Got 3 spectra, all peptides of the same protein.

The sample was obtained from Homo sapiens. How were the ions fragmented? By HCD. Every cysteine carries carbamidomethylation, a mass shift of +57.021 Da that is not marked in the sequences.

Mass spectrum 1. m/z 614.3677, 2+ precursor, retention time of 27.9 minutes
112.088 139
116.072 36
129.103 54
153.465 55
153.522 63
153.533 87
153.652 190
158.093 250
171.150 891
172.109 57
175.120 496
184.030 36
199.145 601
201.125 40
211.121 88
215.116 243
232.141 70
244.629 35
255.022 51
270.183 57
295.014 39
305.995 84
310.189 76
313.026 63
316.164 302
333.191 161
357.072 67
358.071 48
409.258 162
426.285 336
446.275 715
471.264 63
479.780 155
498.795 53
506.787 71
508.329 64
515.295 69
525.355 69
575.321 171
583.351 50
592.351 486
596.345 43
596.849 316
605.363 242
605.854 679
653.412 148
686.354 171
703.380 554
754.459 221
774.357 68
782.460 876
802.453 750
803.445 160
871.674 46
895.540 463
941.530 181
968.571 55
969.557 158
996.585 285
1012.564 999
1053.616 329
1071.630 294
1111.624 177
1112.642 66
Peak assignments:
175.120  y1
232.141  y2
333.191  y3
446.275  y4
575.321  y5
703.380  y6
802.453  y7
479.780  y8++
426.285  b3
525.355  b4
653.412  b5
782.460  b6
895.540  b7
996.585  b8
498.795  b8++
1053.616  b9
158.093  y1-NH3
215.116  y2-NH3
316.164  y3-NH3
686.354  y6-NH3
941.530  y8-NH3
471.264  y8-NH3++
508.329  b4-NH3
605.363  prec-H2O++
605.854  prec-NH3++
112.088  immonium R-NH3
Assignment: LRRVQELTGR
How sure: strong
Could also be: nothing close

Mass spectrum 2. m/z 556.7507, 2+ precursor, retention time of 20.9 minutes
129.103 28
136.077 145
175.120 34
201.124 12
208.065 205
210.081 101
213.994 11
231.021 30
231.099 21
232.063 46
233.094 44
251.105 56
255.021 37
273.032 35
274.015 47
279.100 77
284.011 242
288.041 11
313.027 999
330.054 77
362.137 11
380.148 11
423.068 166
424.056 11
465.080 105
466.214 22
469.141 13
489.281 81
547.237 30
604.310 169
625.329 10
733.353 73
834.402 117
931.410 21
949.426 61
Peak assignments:
175.120  y1
489.281  y5
604.310  y6
733.353  y7
834.402  y8
949.426  y9
279.100  b2
380.148  b3
931.410  y9-H2O
466.214  y9-H2O++
362.137  b3-H2O
251.105  a2
136.077  immonium Y
Assignment: YDTEDGTGVR
How sure: very strong
Could also be: nothing close

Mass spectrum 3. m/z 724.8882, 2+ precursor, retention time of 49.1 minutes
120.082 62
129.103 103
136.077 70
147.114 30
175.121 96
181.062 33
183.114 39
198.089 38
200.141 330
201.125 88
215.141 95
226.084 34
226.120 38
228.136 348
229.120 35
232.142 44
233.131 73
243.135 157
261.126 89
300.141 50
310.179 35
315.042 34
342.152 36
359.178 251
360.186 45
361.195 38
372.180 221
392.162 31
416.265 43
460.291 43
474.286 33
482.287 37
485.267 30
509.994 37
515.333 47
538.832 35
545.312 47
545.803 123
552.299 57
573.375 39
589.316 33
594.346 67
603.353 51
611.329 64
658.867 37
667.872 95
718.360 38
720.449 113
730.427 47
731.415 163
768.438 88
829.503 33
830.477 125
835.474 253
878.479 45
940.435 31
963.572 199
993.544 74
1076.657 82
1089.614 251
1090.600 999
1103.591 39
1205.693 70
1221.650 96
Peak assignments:
175.121  y1
232.142  y2
416.265  y4
515.333  y5
731.415  y7
830.477  y8
993.544  y9
1090.600  y10
545.803  y10++
1221.650  y11
611.329  y11++
667.872  y12++
228.136  b2
359.178  b3
718.360  b6
658.867  y12-H2O++
342.152  b3-NH3
200.141  a2
201.125  internal Q[Deamidated]V-CO
229.120  internal Q[Deamidated]V
233.131  internal PY-CO
261.126  internal PY
136.077  immonium Y
Assignment: NLMPYVSQ[Deamidated]VAIGR
How sure: very strong
Could also be: nothing close

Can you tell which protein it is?
UDP-glucose 4-epimerase (GALE, Q14376).

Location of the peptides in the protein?
LRRVQELTGR (49-58), NLMPYVSQVAIGR (207-219), YDTEDGTGVR (230-239).

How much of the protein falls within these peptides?
Coverage 9% (33/348 residues).